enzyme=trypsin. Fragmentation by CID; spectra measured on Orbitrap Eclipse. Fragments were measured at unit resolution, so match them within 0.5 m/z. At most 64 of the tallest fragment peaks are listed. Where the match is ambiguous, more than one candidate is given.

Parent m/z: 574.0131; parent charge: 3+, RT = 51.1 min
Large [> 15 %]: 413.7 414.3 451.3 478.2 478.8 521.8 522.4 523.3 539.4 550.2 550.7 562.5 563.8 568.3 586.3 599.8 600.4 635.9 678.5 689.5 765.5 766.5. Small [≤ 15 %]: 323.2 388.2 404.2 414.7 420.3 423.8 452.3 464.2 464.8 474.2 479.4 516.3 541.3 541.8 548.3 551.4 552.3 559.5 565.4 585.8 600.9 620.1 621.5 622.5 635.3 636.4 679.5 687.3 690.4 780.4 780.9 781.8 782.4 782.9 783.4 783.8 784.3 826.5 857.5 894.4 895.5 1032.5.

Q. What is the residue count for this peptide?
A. Residue count: 11.

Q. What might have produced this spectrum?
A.
1. [TMTpro]-TVAIHESGVAK[TMTpro] | 0.99

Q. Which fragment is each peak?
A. {"b5++": 413.7, "y1": 451.3, "y1 13C": 452.3, "b6++": 478.2, "y7++": 516.3, "b7++": 521.8, "y2": 522.4, "y2 13C": 523.3, "b8-H2O++": 541.3, "b8++": 550.7, "parent-H2O+++": 568.3, "b9++": 599.8, "y3": 621.5, "y3 13C": 622.5, "b10++": 635.9, "y4": 678.5, "y4 13C": 679.5, "b4": 689.5, "y5": 765.5, "y5 13C": 766.5, "b5": 826.5, "y6": 894.4}